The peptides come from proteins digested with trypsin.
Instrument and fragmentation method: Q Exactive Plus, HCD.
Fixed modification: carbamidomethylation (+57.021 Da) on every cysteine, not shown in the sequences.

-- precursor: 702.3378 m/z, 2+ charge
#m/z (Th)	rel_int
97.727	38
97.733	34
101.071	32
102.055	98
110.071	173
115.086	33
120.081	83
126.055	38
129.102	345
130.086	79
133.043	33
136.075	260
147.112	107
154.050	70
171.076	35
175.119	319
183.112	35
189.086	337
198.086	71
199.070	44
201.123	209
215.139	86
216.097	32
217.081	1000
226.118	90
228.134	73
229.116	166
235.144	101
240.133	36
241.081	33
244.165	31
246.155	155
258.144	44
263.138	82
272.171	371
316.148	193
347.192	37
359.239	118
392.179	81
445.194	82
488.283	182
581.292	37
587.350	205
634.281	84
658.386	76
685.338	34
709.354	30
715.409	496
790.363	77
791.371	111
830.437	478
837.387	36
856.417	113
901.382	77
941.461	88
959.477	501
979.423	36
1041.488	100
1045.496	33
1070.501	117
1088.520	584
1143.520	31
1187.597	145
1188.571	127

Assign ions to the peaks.
- 175.119: y1 +R
- 246.155: y2 +A
- 359.239: y3 +I
- 488.283: y4 +E
- 587.350: y5 +V
- 658.386: y6 +A
- 715.409: y7 +G
- 830.437: y8 +N(deam)
- 959.477: y9 +E
- 1088.520: y10 +E
- 1187.597: y11 +V
- 217.081: b2 +SE
- 316.148: b3 +V
- 445.194: b4 +E
- 941.461: y9-H2O
- 1070.501: y10-H2O
- 199.070: b2-H2O
- 189.086: a2
- 201.123: internal-EV-CO
- 228.134: internal-GAV
- 229.116: internal-EV
- 102.055: immonium E

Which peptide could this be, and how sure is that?
* SEVEEN(deam)GAVEIAR | 99%

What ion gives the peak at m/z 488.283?
m/z 488.283 is labelled y4, which refers to the last 4 residues (EIAR), charge 1+.

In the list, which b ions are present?
b2, b3 and b4.

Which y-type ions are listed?
y1, y2, y3, y4, y5, y6, y7, y8, y9, y10 and y11.